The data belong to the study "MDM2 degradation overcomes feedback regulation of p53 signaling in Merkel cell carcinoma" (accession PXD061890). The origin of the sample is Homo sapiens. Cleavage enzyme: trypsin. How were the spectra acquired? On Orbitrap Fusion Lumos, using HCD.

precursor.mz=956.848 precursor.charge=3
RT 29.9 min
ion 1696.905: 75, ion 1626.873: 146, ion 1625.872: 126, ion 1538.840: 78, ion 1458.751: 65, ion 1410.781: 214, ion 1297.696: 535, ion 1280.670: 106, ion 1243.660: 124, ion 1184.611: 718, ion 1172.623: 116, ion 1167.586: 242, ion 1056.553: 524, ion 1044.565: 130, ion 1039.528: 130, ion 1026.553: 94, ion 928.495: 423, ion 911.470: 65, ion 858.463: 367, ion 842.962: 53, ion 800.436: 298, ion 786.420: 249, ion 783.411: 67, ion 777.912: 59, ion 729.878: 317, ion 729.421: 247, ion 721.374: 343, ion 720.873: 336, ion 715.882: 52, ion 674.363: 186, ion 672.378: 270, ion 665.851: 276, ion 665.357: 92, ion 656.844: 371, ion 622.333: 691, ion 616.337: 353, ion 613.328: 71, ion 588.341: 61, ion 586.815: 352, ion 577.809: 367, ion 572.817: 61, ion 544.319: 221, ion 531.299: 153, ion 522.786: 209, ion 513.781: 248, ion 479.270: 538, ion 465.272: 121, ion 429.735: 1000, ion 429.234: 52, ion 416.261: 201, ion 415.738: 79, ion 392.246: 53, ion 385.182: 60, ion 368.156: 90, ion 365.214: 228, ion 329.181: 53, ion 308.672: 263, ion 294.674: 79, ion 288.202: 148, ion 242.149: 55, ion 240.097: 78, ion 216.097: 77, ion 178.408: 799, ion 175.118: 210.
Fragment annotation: 175.12: y1 +R, 288.20: y2 +L, 416.26: y3 +Q, 544.32: y4 +Q, 672.38: y5 +Q, 800.44: y6 +Q, 928.50: y7 +Q, 1056.55: y8 +Q, 1184.61: y9 +Q, 1297.70: y10 +L, 1410.78: y11 +L, 1538.84: y12 +Q, 1625.87: y13 +S, 1696.91: y14 +A, 392.25: b1 +[TMTpro]-S, 616.34: b3 +SH, 308.67: b3²⁺, 729.42: b4 +L, 365.21: b4²⁺, 858.46: b5 +E, 429.74: b5²⁺, 1044.57: b7 +VS, 522.79: b7²⁺, 1172.62: b8 +Q, 586.82: b8²⁺, 1243.66: b9 +A, 622.33: b9²⁺, 665.85: b10²⁺ +S, 1458.75: b11 +Q, 729.88: b11²⁺, 786.42: b12²⁺ +L, 842.96: b13²⁺ +L, 783.41: y6-NH3, 911.47: y7-NH3, 1039.53: y8-NH3, 1167.59: y9-NH3, 1280.67: y10-NH3, 1026.55: b7-H2O, 513.78: b7-H2O²⁺, 577.81: b8-H2O²⁺, 613.33: b9-H2O²⁺, 656.84: b10-H2O²⁺, 720.87: b11-H2O²⁺, 777.91: b12-NH3²⁺, 588.34: a3, 216.10: internal SQ, 242.15: internal QL, 329.18: internal SQL, 385.18: internal QQQ, 429.23: internal LEVS, 721.37: b11-H2O²⁺ M+1, 1626.87: y13 M+1
Top candidate: [TMTpro]-SSHLEVSQASQLLQQQQQQQLR
Assignment confidence: very high, 99%
Formula: C114[13C]7H203N37[15N]2O41
Theoretical neutral mass: 2867.5174 Da
Matched intensity: 84%
Cleavages seen: 19 of 21
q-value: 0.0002
Precursor neutral mass: 2867.522 Da
Order not shown by the fragments: S2-H3, V6-S7